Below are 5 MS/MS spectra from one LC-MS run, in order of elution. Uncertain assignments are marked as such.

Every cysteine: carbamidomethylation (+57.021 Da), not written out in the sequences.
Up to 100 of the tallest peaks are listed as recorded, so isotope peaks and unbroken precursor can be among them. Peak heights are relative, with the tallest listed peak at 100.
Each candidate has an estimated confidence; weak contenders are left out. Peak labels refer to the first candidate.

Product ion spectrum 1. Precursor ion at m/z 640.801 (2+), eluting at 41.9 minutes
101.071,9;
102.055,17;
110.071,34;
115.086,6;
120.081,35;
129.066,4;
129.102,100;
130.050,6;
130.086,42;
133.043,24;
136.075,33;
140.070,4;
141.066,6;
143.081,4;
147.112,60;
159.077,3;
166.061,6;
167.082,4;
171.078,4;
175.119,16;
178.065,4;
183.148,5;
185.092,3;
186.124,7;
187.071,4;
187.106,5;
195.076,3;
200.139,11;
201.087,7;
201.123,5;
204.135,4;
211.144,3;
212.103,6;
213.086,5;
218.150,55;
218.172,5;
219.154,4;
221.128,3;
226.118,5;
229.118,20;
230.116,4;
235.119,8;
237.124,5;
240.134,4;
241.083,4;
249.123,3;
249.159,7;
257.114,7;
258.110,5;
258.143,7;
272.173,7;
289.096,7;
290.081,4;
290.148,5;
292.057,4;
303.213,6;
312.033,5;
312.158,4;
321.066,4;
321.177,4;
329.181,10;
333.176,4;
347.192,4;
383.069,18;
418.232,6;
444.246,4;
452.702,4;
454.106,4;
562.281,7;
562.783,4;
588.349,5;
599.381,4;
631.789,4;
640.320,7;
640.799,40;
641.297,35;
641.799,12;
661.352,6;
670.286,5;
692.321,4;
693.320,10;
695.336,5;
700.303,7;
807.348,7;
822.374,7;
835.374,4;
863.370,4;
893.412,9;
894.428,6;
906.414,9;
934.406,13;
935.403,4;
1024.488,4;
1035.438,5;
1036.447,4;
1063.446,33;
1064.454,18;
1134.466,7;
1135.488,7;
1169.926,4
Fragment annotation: nothing assigned
Peptide: unassigned

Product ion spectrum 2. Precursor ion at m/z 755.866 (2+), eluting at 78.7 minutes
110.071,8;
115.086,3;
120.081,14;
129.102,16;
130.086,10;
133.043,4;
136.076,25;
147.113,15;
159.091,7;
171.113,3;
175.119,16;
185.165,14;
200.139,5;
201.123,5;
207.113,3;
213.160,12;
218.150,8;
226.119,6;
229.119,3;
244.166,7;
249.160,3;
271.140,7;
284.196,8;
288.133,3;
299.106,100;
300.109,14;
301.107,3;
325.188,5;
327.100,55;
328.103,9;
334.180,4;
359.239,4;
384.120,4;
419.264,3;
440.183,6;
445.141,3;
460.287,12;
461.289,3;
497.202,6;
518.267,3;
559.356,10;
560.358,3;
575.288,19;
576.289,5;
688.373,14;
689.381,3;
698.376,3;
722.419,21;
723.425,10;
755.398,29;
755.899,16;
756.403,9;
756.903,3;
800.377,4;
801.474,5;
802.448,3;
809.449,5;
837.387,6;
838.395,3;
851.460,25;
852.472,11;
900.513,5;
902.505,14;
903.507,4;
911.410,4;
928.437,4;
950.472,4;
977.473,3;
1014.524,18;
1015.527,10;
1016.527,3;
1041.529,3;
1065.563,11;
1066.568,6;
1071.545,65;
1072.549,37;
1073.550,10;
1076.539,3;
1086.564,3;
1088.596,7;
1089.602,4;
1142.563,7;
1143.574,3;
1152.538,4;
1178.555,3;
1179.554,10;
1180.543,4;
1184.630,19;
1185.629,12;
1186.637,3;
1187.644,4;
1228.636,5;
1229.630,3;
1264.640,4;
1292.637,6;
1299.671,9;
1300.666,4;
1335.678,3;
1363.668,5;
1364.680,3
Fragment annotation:
299.106: a2
1071.545: y9
327.100: b2
1072.549: y9 isotope
851.460: y7
136.076: Imm-Y
722.419: y6
1184.630: y10
1014.524: y8
175.119: y1
300.109: a2 isotope
1185.629: y10 isotope
460.287: y4
1073.550: y9 2nd isotope
559.356: y5
1015.527: y8 isotope
723.425: y6 isotope
328.103: b2 isotope
440.183: b3
497.202: b4
201.123: internal VT
359.239: y3
1187.644: y10 3rd isotope
461.289: y4 isotope
1186.637: y10 2nd isotope
171.113: internal LG
1016.527: y8 2nd isotope
560.358: y5 isotope
Peptide: M[+31.9898]YLGYEYVTAIR [0.85]
Backbone bonds with an ion: 9 of 11; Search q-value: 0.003; Taxon: Homo sapiens

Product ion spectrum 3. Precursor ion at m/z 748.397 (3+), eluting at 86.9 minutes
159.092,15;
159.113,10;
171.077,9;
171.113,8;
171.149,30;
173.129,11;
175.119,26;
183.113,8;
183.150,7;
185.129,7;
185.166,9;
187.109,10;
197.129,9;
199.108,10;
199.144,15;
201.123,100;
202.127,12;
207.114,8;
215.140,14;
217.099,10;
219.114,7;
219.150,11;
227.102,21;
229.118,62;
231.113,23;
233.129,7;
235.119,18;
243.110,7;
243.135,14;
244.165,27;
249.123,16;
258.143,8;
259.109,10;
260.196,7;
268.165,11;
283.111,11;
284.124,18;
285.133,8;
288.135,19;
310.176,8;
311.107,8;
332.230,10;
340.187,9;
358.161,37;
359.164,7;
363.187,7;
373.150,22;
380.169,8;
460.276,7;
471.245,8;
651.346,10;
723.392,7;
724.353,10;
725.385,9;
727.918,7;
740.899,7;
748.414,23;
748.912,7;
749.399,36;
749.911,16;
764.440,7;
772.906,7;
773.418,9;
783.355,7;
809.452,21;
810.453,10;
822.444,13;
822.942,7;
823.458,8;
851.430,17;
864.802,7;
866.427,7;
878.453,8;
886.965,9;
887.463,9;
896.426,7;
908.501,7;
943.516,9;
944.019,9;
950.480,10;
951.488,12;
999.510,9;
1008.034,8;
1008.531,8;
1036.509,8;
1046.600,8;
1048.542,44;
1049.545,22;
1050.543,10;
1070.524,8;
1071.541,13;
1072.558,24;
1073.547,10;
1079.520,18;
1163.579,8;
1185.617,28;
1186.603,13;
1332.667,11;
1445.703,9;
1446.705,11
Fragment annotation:
201.123: a2
229.118: b2
1048.542: y9
358.161: b3
1185.617: y10
1049.545: y9 isotope
822.444: y14++
202.127: a2 isotope
951.488: y8
1332.667: y11
332.230: y3
1050.543: y9 2nd isotope
999.510: y17-NH3++
944.019: y16++ isotope
887.463: y15++ isotope
886.965: y15++
943.516: y16++
1008.531: y17++ isotope
1008.034: y17++
471.245: b4
878.453: y15-NH3++
822.942: y14++ isotope
359.164: b3 isotope
772.906: y13++
Peptide: DLEIEVVLFHPNYNIN[+0.9840]GKK [0.75]; DLEIEVVLFHPNYN[+0.9840]INGKK [0.10]; DLEIEVVLFHPN[+0.9840]YNINGKK [0.10]
Taxon: Homo sapiens

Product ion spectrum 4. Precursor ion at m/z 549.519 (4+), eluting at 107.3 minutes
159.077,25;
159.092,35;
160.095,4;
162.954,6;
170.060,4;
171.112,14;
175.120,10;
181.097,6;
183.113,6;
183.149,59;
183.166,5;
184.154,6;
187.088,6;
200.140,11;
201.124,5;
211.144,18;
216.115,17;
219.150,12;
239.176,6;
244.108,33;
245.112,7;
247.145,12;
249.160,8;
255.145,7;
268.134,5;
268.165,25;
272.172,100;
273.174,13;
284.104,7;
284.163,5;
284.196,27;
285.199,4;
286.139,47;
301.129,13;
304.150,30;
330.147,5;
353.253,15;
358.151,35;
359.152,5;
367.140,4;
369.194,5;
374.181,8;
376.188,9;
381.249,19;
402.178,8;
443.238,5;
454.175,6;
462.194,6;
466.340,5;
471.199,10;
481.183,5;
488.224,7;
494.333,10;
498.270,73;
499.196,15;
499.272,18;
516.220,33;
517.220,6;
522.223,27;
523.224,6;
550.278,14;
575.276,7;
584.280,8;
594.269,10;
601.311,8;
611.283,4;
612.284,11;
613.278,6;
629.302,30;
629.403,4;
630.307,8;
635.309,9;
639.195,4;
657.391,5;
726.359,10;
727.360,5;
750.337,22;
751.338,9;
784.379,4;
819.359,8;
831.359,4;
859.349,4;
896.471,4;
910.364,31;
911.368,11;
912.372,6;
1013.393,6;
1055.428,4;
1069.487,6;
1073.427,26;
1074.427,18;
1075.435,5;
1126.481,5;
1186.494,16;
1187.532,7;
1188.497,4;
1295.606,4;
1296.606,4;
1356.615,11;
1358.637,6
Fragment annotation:
272.172: y2
498.270: y4
358.151: internal GWN
159.092: Imm-W
516.220: b5
910.364: y7
629.302: b6
284.196: internal IGL
1073.427: y8
268.165: internal PIG
159.077: b2
750.337: y6
381.249: internal IPIG
1074.427: y8 isotope
499.272: y4 isotope
1186.494: y9
499.196: b5-NH3
273.174: y2 isotope
612.284: b6-NH3
1356.615: y11
911.368: y7 isotope
494.333: internal PIGLL
175.120: y1
726.359: b7
751.338: y6 isotope
374.181: a4
630.307: b6 isotope
601.311: a6
402.178: b4
255.145: y2-NH3
488.224: a5
517.220: b5 isotope
912.372: y7 2nd isotope
1075.435: y8 2nd isotope
727.360: b7 isotope
359.152: internal GWN isotope
611.283: b6-H2O
1055.428: y8-H2O
285.199: internal IGL isotope
896.471: b9
160.095: Imm-W isotope
Peptide: SAGWNIPIGLLYCDLPEPR with an aluminium ion in place of three protons (+23.958 Da); the site is not settled [0.90]
Taxon: Homo sapiens

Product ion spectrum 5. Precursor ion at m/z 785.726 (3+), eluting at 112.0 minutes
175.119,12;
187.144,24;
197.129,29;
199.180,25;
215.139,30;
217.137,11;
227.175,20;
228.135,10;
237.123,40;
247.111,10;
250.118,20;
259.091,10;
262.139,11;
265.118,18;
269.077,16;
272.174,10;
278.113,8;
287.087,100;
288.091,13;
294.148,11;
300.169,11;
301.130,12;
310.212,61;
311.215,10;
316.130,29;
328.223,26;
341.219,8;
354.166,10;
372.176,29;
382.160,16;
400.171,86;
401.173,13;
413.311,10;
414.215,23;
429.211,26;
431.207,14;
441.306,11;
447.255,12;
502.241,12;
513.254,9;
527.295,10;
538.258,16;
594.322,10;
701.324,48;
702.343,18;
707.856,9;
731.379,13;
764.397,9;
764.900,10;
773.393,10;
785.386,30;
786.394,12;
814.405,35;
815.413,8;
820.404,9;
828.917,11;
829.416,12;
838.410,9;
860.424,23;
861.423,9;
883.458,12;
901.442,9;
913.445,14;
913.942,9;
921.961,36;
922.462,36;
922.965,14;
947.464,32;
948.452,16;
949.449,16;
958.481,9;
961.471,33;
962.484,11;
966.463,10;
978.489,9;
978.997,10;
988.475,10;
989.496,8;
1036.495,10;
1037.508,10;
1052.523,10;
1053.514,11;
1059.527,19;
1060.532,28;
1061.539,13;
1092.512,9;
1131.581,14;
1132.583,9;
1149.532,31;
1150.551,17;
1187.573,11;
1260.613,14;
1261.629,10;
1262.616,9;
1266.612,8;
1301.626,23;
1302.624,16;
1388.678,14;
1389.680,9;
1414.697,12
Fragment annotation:
287.087: b2
400.171: b3
921.961: y15++
922.462: y15++ isotope
372.176: a3
429.211: internal IWE
860.424: y7
1301.626: y11
1059.527: y9
269.077: b2-H2O
382.160: b3-H2O
1302.624: y11 isotope
913.445: y15-NH3++
922.965: y15++ 2nd isotope
401.173: b3 isotope
731.379: y6
288.091: b2 isotope
1414.697: y12
447.255: y4
829.416: y14++ isotope
1187.573: y10
262.139: y2
828.917: y14++
594.322: y5
988.475: y8
764.900: y13++ isotope
259.091: a2
978.997: y16++ isotope
707.856: y12++
764.397: y13++
513.254: b4
978.489: y16++
820.404: y14-NH3++
913.942: y15-NH3++ isotope
861.423: y7 isotope
341.219: internal LLN
Peptide: [+42.0106]-EDLIWELLNQAQEHFGKDK [0.80]

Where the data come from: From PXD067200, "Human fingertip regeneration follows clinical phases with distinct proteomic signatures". Sample origin: Homo sapiens. Experimental condition: material: wound fluid; clinical group: fingertip amputation wound; treatment: silicone finger cap. The protein sample was treated with trypsin for digestion. For these measurements the instrument was Q Exactive HF.